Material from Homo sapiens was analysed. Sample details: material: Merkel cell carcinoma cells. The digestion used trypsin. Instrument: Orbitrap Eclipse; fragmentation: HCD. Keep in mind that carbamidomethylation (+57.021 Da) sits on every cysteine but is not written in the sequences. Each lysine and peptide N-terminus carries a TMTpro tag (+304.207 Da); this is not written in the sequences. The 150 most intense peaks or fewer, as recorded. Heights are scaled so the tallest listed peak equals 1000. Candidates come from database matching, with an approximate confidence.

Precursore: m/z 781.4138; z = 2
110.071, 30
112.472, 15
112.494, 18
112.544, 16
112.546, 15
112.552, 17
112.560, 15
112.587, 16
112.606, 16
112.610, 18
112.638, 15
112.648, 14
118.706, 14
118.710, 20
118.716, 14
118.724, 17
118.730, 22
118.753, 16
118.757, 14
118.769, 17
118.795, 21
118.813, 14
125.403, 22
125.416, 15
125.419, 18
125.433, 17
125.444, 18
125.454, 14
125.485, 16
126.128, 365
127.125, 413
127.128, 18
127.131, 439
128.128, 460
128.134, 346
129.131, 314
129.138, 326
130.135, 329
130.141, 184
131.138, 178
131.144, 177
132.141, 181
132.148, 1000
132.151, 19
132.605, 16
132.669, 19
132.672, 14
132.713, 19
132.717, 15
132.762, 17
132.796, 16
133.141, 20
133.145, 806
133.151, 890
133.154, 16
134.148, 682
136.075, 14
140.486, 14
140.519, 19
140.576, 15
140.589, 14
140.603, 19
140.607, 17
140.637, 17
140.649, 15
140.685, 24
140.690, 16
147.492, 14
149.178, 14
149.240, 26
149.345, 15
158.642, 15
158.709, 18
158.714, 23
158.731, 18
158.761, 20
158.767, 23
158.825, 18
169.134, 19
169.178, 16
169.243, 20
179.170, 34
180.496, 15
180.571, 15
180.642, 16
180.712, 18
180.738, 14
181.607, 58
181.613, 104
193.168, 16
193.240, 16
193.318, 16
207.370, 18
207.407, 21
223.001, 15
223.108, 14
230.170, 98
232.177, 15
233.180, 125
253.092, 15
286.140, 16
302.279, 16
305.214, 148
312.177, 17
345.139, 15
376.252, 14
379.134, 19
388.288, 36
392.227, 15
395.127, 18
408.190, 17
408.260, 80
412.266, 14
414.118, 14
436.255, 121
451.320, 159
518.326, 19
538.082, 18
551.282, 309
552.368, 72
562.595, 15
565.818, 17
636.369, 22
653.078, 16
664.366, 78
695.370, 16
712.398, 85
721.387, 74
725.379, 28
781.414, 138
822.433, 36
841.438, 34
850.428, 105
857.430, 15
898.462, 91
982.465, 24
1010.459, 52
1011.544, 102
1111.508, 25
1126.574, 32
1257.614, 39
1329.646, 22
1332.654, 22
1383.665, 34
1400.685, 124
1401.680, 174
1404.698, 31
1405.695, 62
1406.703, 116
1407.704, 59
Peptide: MDLGECTK
Conf.: 0.99
Not ruled out: n/a
Modifications: only the fixed ones
Calculated mass: 1560.8137 Da
Mass error: -0.4 ppm
Backbone bonds with an ion: 7 of 7
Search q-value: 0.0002
Protein match: Putative RNA-binding protein Luc7-like 1 (LUC7L, Q9NQ29)
Position in protein: 54-61
Taxon: Homo sapiens
Precursor neutral mass: 1560.813 Da
Residues the ladder does not order: none
Peak labels: 126.128 (reporter ion); 127.125 (reporter ion); 127.128 (reporter ion); 127.131 (reporter ion); 128.128 (reporter ion); 128.134 (reporter ion); 129.131 (reporter ion); 129.138 (reporter ion); 130.135 (reporter ion); 130.141 (reporter ion); 131.138 (reporter ion); 131.144 (reporter ion); 132.141 (reporter ion); 132.148 (reporter ion); 132.151 (reporter ion); 133.141 (reporter ion); 133.145 (reporter ion); 133.151 (reporter ion); 133.154 (reporter ion); 134.148 (reporter ion); 286.140 (int(DLG)); 305.214 (whole tag); 408.260 (a1); 436.255 (b1); 451.320 (y1); 551.282 (b2); 552.368 (y2); 636.369 (a3); 664.366 (b3); 695.370 (y3-NH3); 712.398 (y3); 721.387 (b4); 781.414 (parent²⁺); 822.433 (a5); 841.438 (y4); 850.428 (b5); 898.462 (y5); 982.465 (a6); 1010.459 (b6); 1011.544 (y6); 1111.508 (b7); 1126.574 (y7)